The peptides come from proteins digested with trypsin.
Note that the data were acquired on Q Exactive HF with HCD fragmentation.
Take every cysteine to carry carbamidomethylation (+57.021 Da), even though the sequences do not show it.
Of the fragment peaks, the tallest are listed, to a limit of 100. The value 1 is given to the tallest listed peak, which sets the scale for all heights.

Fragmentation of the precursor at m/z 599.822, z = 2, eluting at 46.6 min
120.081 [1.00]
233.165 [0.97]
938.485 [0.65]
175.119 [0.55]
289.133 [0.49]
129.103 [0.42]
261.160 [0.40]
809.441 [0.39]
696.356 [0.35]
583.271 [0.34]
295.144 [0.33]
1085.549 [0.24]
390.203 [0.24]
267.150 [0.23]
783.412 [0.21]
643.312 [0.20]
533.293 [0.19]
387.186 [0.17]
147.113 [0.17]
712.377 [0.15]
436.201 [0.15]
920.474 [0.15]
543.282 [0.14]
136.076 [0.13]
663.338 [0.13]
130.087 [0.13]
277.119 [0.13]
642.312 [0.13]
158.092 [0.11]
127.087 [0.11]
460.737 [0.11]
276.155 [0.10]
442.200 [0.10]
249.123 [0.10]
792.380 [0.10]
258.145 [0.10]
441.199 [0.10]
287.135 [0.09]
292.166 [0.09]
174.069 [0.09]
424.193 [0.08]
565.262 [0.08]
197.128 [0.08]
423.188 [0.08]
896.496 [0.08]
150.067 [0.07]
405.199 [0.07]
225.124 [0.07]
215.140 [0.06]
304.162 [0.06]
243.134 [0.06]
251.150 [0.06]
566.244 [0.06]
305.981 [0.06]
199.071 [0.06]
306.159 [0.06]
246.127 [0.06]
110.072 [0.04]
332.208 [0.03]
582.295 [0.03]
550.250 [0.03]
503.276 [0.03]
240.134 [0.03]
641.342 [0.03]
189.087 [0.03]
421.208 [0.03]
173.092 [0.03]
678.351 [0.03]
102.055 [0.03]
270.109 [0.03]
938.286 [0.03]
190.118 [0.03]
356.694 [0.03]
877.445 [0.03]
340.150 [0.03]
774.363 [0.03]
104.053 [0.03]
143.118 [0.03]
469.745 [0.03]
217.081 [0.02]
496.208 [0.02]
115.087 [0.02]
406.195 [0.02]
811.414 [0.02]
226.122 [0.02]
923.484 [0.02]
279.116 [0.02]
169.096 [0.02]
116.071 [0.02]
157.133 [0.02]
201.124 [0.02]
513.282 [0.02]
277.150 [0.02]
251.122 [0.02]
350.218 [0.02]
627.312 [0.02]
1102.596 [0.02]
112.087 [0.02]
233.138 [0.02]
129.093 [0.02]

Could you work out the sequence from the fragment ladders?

The precursor appears at m/z 599.822 with charge 2+; its neutral mass is 1197.629 Da.

y series, C-terminal end first, starting from the mass of water plus a proton (19.018):
y1 147.113: +128.095 = K
y2 276.155: +129.042 = E
y3 405.199: +129.044 = E
y4 533.293: +128.094 = K
y5 696.356: +163.063 = Y
y6 809.441: +113.085 = L/I
y7 938.485: +129.044 = E
y8 1085.549: +147.064 = F
Beyond the last y ion, up to the whole peptide (MH+): 113.09 = L/I

The b series goes from the N-terminus, and its starting value is a proton (1.007):
b2 261.160: +260.153 = a gap, perhaps F + L/I
b3 390.203: +129.043 = E
b ion 923.484: +533.281 = a gap, left open
Taking water and the last b ion from MH+ leaves 257.14 = a gap, perhaps E + K, or R + T

The peptide matched here is LFELYKEEK; its mass is calculated as 1197.628 Da. Note that the steps do not separate L from I.

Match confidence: 99%
Labelled peaks:
y1: 147.113
y2: 276.155
y3: 405.199
y4: 533.293
y4++: 267.150
y5: 696.356
y6: 809.441
y7: 938.485
y7++: 469.745
y8: 1085.549
y8++: 543.282
b2: 261.160
b3: 390.203
b7: 923.484
y1-H2O: 129.103
y1-NH3: 130.087
y2-H2O: 258.145
y3-H2O: 387.186
y5-H2O: 678.351
y7-H2O: 920.474
y7-H2O++: 460.737
a2: 233.165
internal EL-CO: 215.140
internal EL-H2O: 225.124
internal EL: 243.134
internal FE-CO: 249.123
internal FE: 277.119
internal YK: 292.166
internal ELY: 406.195
internal YKE: 421.208
internal YKEE: 550.250
immonium E: 102.055
immonium F: 120.081
immonium Y: 136.076